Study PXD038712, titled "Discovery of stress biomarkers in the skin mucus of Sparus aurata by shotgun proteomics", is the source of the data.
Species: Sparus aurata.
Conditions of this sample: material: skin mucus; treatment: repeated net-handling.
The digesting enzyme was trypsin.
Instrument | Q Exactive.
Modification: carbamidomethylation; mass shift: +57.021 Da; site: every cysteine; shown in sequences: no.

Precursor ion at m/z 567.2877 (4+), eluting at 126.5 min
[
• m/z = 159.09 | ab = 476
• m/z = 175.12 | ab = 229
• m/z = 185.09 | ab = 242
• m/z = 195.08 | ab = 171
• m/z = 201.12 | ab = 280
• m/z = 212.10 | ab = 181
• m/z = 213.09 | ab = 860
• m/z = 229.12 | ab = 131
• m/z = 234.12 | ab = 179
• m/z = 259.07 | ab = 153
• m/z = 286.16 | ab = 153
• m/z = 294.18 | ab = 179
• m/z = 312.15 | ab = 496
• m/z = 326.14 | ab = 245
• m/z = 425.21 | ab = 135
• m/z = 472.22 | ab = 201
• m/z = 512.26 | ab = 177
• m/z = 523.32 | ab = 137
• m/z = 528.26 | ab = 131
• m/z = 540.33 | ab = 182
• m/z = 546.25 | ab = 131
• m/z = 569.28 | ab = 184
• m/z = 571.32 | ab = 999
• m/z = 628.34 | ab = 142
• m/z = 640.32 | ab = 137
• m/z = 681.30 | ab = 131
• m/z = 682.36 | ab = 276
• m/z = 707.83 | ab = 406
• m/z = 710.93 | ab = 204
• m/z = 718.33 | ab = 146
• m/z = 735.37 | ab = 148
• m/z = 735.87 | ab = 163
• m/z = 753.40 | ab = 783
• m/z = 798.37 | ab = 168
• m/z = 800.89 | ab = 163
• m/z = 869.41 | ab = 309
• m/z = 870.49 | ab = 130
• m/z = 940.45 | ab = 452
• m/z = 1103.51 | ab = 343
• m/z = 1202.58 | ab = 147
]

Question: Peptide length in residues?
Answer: Length: 21 residues.

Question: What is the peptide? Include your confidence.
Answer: GFGHIGIAVPDVYAACDTFKK
Estimated confidence: 99%

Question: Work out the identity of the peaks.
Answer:
m/z 234.12: a3
m/z 312.15: int VPD
m/z 472.22: y12^3
m/z 512.26: b5
m/z 523.32: y4
m/z 546.25: int PDVYA
m/z 569.28: b6
m/z 682.36: b7
m/z 707.83: y12^2
m/z 753.40: b8
m/z 798.37: y6
m/z 869.41: y7
m/z 940.45: y8
m/z 1103.51: y9
m/z 1202.58: y10